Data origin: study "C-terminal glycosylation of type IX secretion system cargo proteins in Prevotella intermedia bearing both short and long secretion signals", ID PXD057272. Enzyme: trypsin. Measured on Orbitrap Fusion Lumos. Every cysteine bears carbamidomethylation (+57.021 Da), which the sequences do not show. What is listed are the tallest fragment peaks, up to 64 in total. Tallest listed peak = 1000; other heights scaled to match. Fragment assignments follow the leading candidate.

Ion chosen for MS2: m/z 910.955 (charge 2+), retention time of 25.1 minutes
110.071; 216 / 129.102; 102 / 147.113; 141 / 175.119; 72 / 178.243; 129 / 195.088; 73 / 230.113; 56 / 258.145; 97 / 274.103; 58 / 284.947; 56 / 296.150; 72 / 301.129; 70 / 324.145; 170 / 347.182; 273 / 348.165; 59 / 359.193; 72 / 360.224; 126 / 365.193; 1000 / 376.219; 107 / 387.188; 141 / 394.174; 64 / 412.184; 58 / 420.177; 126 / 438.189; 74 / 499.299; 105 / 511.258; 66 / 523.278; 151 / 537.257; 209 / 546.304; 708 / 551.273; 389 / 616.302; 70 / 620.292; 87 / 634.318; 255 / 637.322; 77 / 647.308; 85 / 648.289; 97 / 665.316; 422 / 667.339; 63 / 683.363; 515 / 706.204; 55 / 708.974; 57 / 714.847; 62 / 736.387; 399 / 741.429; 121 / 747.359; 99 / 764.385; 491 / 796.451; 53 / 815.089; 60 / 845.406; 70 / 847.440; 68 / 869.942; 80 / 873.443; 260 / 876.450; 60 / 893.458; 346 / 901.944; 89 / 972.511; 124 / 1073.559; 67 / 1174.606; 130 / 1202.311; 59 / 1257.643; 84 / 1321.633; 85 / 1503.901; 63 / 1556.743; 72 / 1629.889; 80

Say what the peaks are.
imm(H)	110.071
y1-H2O	129.102
y1	147.113
y2-NH3	258.145
internal TDG	274.103
y3-NH3	359.193
y3	376.219
b4	387.188
b6	647.308
y7	736.387
y16-H2O++	845.406
y8	873.443
prec-H2O++	901.944
y9	972.511
y10	1073.559
y11	1174.606
y12-CH4SO	1257.643
y12	1321.633

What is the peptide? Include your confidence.
ITDGLM[+15.9949]TTVHSTTATQK - 99%

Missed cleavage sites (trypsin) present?
No missed cleavages.